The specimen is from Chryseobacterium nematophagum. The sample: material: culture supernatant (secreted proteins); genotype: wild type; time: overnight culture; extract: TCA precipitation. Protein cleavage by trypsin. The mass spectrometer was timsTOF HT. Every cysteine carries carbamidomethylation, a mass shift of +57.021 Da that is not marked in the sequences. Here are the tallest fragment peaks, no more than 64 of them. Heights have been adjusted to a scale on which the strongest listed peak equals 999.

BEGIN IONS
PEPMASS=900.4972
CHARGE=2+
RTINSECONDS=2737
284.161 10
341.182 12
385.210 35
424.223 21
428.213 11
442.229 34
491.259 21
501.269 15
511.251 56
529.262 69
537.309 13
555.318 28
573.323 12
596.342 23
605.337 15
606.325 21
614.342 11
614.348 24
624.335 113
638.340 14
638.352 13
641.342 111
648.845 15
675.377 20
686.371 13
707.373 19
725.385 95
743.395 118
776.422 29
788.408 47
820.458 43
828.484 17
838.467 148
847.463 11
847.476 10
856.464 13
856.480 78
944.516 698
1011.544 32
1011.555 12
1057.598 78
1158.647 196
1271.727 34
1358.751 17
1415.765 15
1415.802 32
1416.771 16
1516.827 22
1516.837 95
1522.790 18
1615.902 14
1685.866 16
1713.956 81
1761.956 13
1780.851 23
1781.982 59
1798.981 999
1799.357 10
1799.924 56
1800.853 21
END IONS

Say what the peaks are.
491.259 y5+, 675.377 y7+ +AL, 776.422 y8+ +T, 847.463 y9+ +A, 944.516 y10+ +P, 1057.598 y11+ +I, 1158.647 y12+ +T, 1271.727 y13+ +I, 1358.751 y14+ +S, 1415.802 y15+ +G, 1516.837 y16+ +T, 1615.902 y17+ +V, 284.161 b3+ +SPV, 385.210 b4+ +T, 442.229 b5+ +G, 529.262 b6+ +S, 743.395 b8+ +IT, 856.480 b9+ +I, 424.223 b5-H2O+, 511.251 b6-H2O+, 624.335 b7-H2O+, 725.385 b8-H2O+, 838.467 b9-H2O+, 501.269 a6+, 828.484 a9+, 341.182 int(PATA), 555.318 int(PVTGSI)

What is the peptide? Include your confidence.
SPVTGSITIPATALSGATR
Assignment confidence: very strong
Alternatives: nothing close

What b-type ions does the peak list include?
b3, b4, b5, b6, b8 and b9.